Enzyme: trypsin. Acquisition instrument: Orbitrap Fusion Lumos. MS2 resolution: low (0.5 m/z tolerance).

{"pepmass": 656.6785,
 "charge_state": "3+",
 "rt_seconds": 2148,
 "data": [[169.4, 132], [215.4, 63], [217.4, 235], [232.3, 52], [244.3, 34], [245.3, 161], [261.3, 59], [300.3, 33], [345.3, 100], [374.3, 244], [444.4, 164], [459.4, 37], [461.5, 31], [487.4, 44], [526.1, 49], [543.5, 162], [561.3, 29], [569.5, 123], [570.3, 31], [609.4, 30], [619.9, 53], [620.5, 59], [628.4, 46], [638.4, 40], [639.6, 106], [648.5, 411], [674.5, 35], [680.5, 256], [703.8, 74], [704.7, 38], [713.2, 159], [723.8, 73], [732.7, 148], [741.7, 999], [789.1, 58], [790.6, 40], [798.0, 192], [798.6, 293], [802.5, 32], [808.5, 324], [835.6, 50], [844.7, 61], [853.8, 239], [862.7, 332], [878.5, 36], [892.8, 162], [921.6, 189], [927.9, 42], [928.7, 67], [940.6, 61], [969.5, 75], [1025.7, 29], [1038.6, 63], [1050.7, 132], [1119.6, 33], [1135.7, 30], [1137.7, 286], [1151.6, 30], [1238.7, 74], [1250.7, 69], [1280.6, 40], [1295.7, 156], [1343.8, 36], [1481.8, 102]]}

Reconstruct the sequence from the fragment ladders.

Precursor at m/z 656.6785 and 3+, hence neutral mass 1967.014 Da.

Stepping through the y ions from the C-terminus, beginning from water plus a proton (19.018):
y2 232.3: +213.3 = a mass that would fit G + R, or N + V
y3 345.3: +113.0 = L/I
y4 444.4: +99.1 = V
y5 543.5: +99.1 = V
y6 680.5: +137.0 = H
y7 808.5: +128.0 = K/Q
y8 921.6: +113.1 = L/I
y9 1050.7: +129.1 = E
y10 1137.7: +87.0 = S
y11 1238.7: +101.0 = T
y12 1295.7: +57.0 = G
y 1481.8: +186.1 = a mass that would fit W, or A + D, or E + G, or S + V
How far from the last y ion to MH+? 486.2 = residues not identified by this step

The b series is read from the N-terminus and starts from a proton (1.007):
b2 245.3: +244.3 = a mass that would fit D + E, or F + P, or L/I + M, or M(+15.99) + P
b3 374.3: +129.0 = E
b4 487.4: +113.1 = L/I

Together the steps give <244.3>EL<186.1>GTSEL(K/Q)HVVL<213.3>, with each open stretch written as its mass. I and L are not distinguished.

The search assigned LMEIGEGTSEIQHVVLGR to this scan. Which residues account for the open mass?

The gap of 244.3 is LM, calculated 244.125.
The gap of 186.1 is GE, calculated 186.064.
The gap of 213.3 is GR, calculated 213.123.
Calculated mass 1967.015 Da; observed 1967.014 Da.

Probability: 0.99
Ion assignments: 232.3 y2, 345.3 y3, 444.4 y4, 543.5 y5, 680.5 y6, 808.5 y7, 921.6 y8, 461.5 y8²⁺, 1050.7 y9, 526.1 y9²⁺, 1137.7 y10, 569.5 y10²⁺, 1238.7 y11, 619.9 y11²⁺, 1295.7 y12, 648.5 y12²⁺, 713.2 y13²⁺, 1481.8 y14, 741.7 y14²⁺, 798.0 y15²⁺, 862.7 y16²⁺, 245.3 b2, 374.3 b3, 487.4 b4, 790.6 y7-H2O, 639.6 y12-H2O²⁺, 732.7 y14-H2O²⁺, 789.1 y15-H2O²⁺, 853.8 y16-H2O²⁺